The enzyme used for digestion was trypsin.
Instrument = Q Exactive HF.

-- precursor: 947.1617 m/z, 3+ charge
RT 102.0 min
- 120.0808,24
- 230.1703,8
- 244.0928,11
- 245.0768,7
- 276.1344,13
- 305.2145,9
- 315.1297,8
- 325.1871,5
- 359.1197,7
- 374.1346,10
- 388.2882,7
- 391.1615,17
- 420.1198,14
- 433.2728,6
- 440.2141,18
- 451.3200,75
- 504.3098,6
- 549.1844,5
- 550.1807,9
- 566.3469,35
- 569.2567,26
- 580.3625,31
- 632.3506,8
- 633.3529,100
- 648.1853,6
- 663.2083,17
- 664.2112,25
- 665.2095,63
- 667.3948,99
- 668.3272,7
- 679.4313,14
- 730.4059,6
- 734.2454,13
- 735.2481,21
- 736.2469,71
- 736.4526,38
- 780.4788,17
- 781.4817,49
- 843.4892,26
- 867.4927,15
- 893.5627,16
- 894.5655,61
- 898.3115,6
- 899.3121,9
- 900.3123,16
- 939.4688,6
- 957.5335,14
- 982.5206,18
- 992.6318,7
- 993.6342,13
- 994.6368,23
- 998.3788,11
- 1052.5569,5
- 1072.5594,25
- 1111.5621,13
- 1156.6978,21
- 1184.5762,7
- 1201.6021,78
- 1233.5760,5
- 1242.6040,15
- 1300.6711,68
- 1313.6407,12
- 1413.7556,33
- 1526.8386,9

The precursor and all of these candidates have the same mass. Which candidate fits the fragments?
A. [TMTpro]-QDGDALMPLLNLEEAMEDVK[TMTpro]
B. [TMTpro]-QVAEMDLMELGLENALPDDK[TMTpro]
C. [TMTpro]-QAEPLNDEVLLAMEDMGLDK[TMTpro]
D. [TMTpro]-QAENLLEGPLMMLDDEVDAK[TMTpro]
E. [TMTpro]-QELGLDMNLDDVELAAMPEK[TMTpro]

Answer C: [TMTpro]-QAEPLNDEVLLAMEDMGLDK[TMTpro].

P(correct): 99%
Fragment matches:
451.3200 y1
566.3469 y2
679.4313 y3
736.4526 y4
867.4927 y5
982.5206 y6
1111.5621 y7
1242.6040 y8
1313.6407 y9
433.2728 b1
504.3098 b2
633.3529 b3
730.4059 b4
843.4892 b5
957.5335 b6
1072.5594 b7
1201.6021 b8
1300.6711 b9
1413.7556 b10
1526.8386 b11
1184.5762 b8-NH3
245.0768 int(DE)
325.1871 int(PLN)
359.1197 int(NDE)
440.2141 int(PLND)
569.2567 int(PLNDE)
668.3272 int(PLNDEV)
305.2145 cleaved tag